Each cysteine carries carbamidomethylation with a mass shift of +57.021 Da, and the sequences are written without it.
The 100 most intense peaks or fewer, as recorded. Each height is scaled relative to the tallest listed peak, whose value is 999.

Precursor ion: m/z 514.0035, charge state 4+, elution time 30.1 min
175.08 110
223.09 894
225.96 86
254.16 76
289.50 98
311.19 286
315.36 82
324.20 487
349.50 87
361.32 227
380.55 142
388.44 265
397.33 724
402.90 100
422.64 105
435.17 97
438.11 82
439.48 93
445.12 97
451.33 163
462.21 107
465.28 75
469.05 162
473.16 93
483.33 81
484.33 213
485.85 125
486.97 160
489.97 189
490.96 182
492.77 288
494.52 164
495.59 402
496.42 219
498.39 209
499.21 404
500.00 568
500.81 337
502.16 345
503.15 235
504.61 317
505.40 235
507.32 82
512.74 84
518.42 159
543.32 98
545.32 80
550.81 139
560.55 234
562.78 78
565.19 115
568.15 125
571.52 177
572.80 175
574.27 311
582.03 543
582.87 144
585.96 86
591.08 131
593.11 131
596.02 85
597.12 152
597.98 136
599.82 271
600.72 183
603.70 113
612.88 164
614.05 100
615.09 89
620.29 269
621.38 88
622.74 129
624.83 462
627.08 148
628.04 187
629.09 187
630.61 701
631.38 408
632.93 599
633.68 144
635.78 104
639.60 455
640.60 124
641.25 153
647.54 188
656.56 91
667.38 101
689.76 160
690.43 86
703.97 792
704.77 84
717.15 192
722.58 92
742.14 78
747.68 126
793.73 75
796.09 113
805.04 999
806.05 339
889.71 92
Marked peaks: y1 +R at 175.08; y3++ +NR at 223.09; y5++ +SD at 324.20; y9++ at 574.27; b5 at 465.28; b8++ +RGD at 397.33; b10++ +LE at 518.42; b12++ +QN at 639.60; b13++ +E at 703.97; b15++ +SD at 805.04; b3 or b6++ at 311.19; y15+++ or b11++ at 582.03; y10++ or b12-H2O++ at 630.61
First choice: GPRPGRGDLEQNESDNRR (99%)
Formula: C80H133N33O31 | Calculated monoisotopic mass: 2051.9845 Da | Matched intensity: 31% | Cleavages seen: 8 of 17 | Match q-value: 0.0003 | Taxon: Canis lupus

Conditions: In terms of species, the sample is from Canis lupus familiaris. Recorded for this sample: strain: MDCK; material: extracellular vesicles from conditioned medium; medium: MEM with 5% exosome-depleted FBS; extract: ultracentrifugation pellet, tryptic digest. The sample was digested using trypsin. Spectra were acquired on LTQ Orbitrap Elite. The fragment scans are low resolution (about ±0.5 m/z).